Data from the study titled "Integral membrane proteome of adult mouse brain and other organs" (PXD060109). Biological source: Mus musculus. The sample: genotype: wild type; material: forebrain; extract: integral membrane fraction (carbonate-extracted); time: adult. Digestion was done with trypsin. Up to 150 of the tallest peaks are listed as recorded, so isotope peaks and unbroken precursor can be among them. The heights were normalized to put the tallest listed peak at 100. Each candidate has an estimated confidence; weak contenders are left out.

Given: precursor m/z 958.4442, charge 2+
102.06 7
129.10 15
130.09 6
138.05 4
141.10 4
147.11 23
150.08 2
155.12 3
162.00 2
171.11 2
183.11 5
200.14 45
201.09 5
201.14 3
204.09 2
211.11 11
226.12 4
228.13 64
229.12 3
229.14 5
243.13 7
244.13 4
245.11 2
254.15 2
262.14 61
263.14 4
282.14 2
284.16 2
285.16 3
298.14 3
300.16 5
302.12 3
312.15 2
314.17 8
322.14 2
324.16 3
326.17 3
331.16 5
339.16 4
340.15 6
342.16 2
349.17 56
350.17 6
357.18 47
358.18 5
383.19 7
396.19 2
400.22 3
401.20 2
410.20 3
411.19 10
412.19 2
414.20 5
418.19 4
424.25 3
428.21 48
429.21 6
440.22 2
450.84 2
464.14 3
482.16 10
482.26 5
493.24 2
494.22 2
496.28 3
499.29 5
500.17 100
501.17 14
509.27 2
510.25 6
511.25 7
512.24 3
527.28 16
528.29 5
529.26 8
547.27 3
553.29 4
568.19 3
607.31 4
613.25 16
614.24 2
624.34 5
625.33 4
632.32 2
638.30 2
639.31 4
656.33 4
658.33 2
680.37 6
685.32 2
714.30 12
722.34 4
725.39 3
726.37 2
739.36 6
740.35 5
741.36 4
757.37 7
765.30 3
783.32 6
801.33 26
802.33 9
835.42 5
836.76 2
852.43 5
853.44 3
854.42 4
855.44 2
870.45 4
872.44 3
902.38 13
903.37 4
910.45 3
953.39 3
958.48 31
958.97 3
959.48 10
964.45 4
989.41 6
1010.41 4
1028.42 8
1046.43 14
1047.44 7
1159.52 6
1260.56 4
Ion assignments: 147.11 y1; 262.14 y2; 349.17 y3; 500.17 y4; 613.25 y5; 714.30 y6; 801.33 y7; 902.38 y8; 989.41 y9; 1046.43 y10; 1159.52 y11; 1260.56 y12; 228.13 b2; 357.18 b3; 428.21 b4; 527.28 b5; 757.37 b7; 870.45 b8; 129.10 y1-H2O; 130.09 y1-NH3; 244.13 y2-H2O; 245.11 y2-NH3; 331.16 y3-H2O; 482.16 y4-H2O; 783.32 y7-H2O; 1028.42 y10-H2O; 211.11 b2-NH3; 339.16 b3-H2O; 340.15 b3-NH3; 410.20 b4-H2O; 411.19 b4-NH3; 509.27 b5-H2O; 510.25 b5-NH3; 739.36 b7-H2O; 740.35 b7-NH3; 910.45 b9-NH3; 200.14 a2; 499.29 a5; 171.11 internal-AV; 201.09 internal-EA; 229.12 internal-VE; 243.13 internal-LE; 282.14 internal-EAV-H2O; 300.16 internal-EAV; 314.17 internal-LEA; 401.20 internal-AVET; 102.06 imm E; 201.14 a2+i; 229.14 b2+i; 263.14 y2+i; 350.17 y3+i; 358.18 b3+i; 412.19 b4-NH3+i; 501.17 y4+i; 528.29 b5+i; 741.36 b7-NH3+i; 802.33 y7+i; 1047.44 y10+i
Possible sequences:
  NLEAVETLGSTSTIC[+47.9847]SDK	0.90
Mods: trioxidation on C15
Elemental formula: C76H130N20O35S
Monoisotopic mass: 1914.8728 Da
Cleavages seen: 16 of 17
Observed mass: 1914.874 Da